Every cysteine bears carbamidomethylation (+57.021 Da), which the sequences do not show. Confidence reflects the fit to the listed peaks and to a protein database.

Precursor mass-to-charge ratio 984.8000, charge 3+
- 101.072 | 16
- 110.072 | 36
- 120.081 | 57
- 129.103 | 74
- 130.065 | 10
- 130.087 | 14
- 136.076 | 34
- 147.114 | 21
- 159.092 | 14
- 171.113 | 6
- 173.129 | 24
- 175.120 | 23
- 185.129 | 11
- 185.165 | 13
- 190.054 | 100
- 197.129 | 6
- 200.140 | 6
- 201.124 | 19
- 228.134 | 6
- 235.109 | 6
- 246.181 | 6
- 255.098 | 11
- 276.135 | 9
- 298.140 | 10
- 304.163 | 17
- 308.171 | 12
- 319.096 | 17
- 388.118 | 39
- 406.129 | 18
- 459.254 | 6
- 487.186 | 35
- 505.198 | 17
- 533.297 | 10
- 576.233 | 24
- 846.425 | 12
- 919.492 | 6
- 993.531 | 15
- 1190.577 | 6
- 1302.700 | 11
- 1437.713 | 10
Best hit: [+42.0106]-M[+15.9949]ESVALYSFQATESDELAFNKGDTLK
Confidence: highly likely
Modified residues: acetylation on the N-terminus and oxidation on M1
Chemical formula: C129H198N30O47S
Monoisotopic mass: 2951.3746 Da
Measured neutral mass: 2951.378 Da
Residues the ladder does not order: L6-E13, S14-L17, A18-K21, G22-L25
Annotation: 147.114 = y1 | 533.297 = y5 | 993.531 = y9 | 1437.713 = y13 | 190.054 = b1 | 319.096 = b2 | 406.129 = b3 | 505.198 = b4 | 576.233 = b5 | 129.103 = y1-H2O | 130.087 = y1-NH3 | 255.098 = b2-CH4SO | 388.118 = b3-H2O | 487.186 = b4-H2O | 171.113 = int(VA) | 185.129 = int(AL) | 235.109 = int(SF) | 276.135 = int(FQ) | 101.072 = immonium Q | 120.081 = immonium F | 136.076 = immonium Y

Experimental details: Organism: Homo sapiens. Sample details: material: peripheral blood mononuclear cells; treatment: untreated control; extract: cytoplasmic proteins; method: LC-MS/MS, Q Exactive. Proteolysis: trypsin. Fragmentation was done with HCD.